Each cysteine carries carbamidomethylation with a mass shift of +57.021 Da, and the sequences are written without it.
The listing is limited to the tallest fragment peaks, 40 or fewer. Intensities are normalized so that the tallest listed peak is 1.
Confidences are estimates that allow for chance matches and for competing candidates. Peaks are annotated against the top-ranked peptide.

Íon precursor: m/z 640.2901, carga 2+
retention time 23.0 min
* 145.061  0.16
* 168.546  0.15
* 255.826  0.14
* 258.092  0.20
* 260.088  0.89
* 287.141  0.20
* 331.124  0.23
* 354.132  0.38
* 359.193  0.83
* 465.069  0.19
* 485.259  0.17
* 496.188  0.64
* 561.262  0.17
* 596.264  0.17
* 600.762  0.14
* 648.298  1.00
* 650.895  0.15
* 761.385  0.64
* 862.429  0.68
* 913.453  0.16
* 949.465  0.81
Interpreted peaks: 145.061 = b2, 260.088 = b3, 331.124 = b4, 561.262 = y5, 648.298 = y6, 761.385 = y7, 862.429 = y8, 949.465 = y9
What it could be:
  SGDASTISDEAAR [0.99]
Mods: none; Molecular formula: C49H82N16O24; Precursor mass error: -2.5 ppm; Explained intensity: 57%; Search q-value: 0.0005; Organism: Aspergillus oryzae; Neutral mass: 1278.566 Da; Specificity: one end was not made by the enzyme

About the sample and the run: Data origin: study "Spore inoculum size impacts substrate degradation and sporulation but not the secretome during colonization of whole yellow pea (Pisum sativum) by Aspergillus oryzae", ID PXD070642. Species in the dataset: Lathyrus oleraceus and Aspergillus oryzae RIB40. Experimental condition: material: aqueous extract of colonized pea; time: 7 days; medium: whole yellow pea (solid-state fermentation). The protein sample was treated with trypsin for digestion. The instrument was Orbitrap Exploris 480.